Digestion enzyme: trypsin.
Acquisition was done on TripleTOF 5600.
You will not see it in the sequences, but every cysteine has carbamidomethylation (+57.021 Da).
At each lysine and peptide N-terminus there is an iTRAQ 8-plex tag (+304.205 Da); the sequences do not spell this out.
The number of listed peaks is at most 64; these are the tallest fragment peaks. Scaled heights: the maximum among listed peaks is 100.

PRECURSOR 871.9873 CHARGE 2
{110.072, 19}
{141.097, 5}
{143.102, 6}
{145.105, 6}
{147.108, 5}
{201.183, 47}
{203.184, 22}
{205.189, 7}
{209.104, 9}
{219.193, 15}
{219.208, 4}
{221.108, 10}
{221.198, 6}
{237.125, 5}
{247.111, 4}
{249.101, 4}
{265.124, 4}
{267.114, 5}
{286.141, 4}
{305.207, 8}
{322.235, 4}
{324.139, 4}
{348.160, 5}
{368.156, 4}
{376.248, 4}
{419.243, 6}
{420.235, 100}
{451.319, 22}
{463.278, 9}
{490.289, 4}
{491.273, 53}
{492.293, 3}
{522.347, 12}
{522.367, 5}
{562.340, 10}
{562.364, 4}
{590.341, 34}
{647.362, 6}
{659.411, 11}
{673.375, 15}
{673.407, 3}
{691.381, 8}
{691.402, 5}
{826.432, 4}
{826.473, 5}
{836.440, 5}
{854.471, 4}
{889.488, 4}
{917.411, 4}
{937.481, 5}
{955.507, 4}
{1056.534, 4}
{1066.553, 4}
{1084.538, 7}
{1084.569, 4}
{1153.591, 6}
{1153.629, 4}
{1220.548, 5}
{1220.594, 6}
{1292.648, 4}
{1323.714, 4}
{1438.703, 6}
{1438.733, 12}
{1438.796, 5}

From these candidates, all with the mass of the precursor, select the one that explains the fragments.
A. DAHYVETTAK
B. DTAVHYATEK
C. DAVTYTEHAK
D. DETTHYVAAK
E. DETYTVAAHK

Answer: C

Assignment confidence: 0.99
Peak assignments:
  451.319 y1
  522.347 y2
  659.411 y3
  889.488 y5
  1153.629 y7
  1323.714 y9
  420.235 b1
  491.273 b2
  590.341 b3
  691.402 b4
  854.471 b5
  955.507 b6
  1084.538 b7
  1292.648 b9
  673.375 b4-H2O
  836.440 b5-H2O
  937.481 b6-H2O
  1066.553 b7-H2O
  463.278 a2
  562.340 a3
  209.104 int HA
  368.156 int TEH
  110.072 imm(H)